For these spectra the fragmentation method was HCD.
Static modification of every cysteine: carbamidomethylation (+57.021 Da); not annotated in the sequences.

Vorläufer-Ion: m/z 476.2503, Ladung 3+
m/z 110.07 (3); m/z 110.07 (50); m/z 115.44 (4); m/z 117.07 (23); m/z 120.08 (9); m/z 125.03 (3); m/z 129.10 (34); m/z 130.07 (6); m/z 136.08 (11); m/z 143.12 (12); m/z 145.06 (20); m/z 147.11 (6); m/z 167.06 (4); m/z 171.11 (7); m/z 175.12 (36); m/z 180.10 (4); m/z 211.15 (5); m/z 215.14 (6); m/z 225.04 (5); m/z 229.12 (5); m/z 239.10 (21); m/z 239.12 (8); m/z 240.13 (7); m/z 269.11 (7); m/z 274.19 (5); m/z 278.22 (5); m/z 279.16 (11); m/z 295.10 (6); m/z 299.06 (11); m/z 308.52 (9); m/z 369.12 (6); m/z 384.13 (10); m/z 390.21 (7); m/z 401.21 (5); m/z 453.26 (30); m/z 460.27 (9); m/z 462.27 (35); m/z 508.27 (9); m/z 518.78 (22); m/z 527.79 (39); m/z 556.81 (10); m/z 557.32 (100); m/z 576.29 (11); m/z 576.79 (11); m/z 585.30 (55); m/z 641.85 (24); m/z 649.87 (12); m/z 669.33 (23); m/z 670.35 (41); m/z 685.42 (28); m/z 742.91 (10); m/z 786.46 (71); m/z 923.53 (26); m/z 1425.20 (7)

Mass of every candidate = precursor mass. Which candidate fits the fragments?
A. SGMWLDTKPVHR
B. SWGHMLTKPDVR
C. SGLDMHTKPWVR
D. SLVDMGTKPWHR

Chosen: C (SGLDMHTKPWVR). Match counts for b and y ions: 4 for A, 3 for B, 14 for C and 2 for D.

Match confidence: 99%
Fragment ions: y(1) +R at 175.12 | y(2) +V at 274.19 | y(3) +W at 460.27 | y(4) +P at 557.32 | y(4)²⁺ at 279.16 | y(5) +K at 685.42 | y(6) +T at 786.46 | y(7) +H at 923.53 | y(7)²⁺ at 462.27 | y(8)²⁺ +M at 527.79 | y(9)²⁺ +D at 585.30 | y(10)²⁺ +L at 641.85 | y(11)²⁺ +G at 670.35 | b(2) +SG at 145.06 | y(7)-H2O²⁺ at 453.26 | y(8)-H2O²⁺ at 518.78 | y(9)-H2O²⁺ at 576.29 | y(9)-NH3²⁺ at 576.79 | b(3)-H2O at 240.13 | a(2) at 117.07 | internal-GL-CO at 143.12 | internal-GL at 171.11 | internal-LD at 229.12 | internal-MH at 269.11 | internal-DMH at 384.13 | imm(H) at 110.07